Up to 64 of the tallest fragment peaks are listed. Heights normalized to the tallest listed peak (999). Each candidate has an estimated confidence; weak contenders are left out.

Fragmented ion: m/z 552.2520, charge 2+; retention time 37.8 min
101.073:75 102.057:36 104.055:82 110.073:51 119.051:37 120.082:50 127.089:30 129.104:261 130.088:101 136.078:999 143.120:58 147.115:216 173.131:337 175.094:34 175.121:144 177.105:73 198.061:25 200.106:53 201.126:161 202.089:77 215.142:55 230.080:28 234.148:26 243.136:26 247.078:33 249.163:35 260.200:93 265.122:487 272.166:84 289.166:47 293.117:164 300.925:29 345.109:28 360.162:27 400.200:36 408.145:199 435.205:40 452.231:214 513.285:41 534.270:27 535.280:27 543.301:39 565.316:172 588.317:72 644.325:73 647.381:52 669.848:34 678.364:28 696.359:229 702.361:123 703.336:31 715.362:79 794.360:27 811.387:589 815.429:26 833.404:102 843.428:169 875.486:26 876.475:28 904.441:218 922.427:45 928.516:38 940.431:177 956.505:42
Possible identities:
  YEDMIYNR (99%)
Modifications: none
Theoretical neutral mass: 1102.4753 Da
Intensity explained: 53%
Cleavages seen: 7 of 7
Precursor neutral mass: 1102.489 Da
Peak assignments:
101.073 75 none
102.057 36 imm. E
104.055 82 imm. M
110.073 51 none
119.051 37 none
120.082 50 none
127.089 30 none
129.104 261 none
130.088 101 none
136.078 999 imm. Y
143.120 58 none
147.115 216 none
173.131 337 none
175.094 34 none
175.121 144 y(1)
177.105 73 none
198.061 25 none
200.106 53 none
201.126 161 none
202.089 77 none
215.142 55 none
230.080 28 none
234.148 26 none
243.136 26 none
247.078 33 internal DM
249.163 35 none
260.200 93 none
265.122 487 a(2)
272.166 84 none
289.166 47 y(2)
293.117 164 b(2)
300.925 29 none
345.109 28 none
360.162 27 internal DMI
400.200 36 none
408.145 199 b(3)
435.205 40 y(3)-NH3
452.231 214 y(3)
513.285 41 none
534.270 27 none
535.280 27 none
543.301 39 none
565.316 172 y(4)
588.317 72 none
644.325 73 none
647.381 52 none
669.848 34 none
678.364 28 none
696.359 229 y(5)
702.361 123 none
703.336 31 none
715.362 79 none
794.360 27 y(6)-NH3
811.387 589 y(6)
815.429 26 none
833.404 102 none
843.428 169 none
875.486 26 none
876.475 28 none
904.441 218 none
922.427 45 y(7)-H2O
928.516 38 none
940.431 177 y(7)
956.505 42 none
Further peaks fit a co-eluting peptide: RQDLMAQLK (2+), giving 147.12: y(1), 260.20: y(2), 400.20: b(3), 513.29: b(4), 644.33: b(5), 715.36: b(6), 843.43: b(7), 956.51: b(8)

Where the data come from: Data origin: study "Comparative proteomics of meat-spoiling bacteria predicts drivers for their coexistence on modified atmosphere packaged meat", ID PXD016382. Sample details: material: bacterial cells; medium: meat simulation medium; time: exponential growth phase. Digestion was done with trypsin. Fragment spectra were generated by HCD and measured on Q Exactive HF-X.